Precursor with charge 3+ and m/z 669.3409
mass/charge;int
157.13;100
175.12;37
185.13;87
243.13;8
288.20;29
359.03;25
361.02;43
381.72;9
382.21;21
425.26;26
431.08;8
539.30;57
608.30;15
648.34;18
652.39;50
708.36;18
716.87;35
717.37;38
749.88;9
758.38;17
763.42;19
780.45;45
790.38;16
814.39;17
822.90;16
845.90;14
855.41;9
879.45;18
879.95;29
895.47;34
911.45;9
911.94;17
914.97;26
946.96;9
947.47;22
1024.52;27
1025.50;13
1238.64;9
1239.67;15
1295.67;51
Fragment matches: 175.12 (y1); 288.20 (y2); 425.26 (y3); 539.30 (y4); 652.39 (y5); 780.45 (y6); 895.47 (y7); 1024.52 (y8); 1238.64 (y10); 1295.67 (y11); 648.34 (y11 2+); 716.87 (y12 2+); 790.38 (y13 2+); 911.45 (y15 2+); 946.96 (y16 2+); 185.13 (b2); 763.42 (y6-NH3); 382.21 (y6-NH3 2+); 708.36 (y12-NH3 2+); 758.38 (y13-CH4SO 2+); 845.90 (y14-H2O 2+); 879.45 (y15-CH4SO 2+); 914.97 (y16-CH4SO 2+); 157.13 (a2); 243.13 (int(IE)); 717.37 (y12 2+ iso1); 879.95 (y15-CH4SO 2+ iso1)
Candidate peptides: {"IAIEM[+15.9949]HGTLEDQLNHLR": "99%"}
Chemical formula: C85H140N26O28S; Precursor mass error: -2.1 ppm; Measured neutral mass: 2005.001 Da; Order not shown by the fragments: I3-E4, T8-L9

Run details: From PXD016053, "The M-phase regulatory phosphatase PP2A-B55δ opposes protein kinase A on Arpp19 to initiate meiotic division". Species: Xenopus laevis. Proteolytic enzyme: trypsin. What were the spectra measured on? Q Exactive Plus.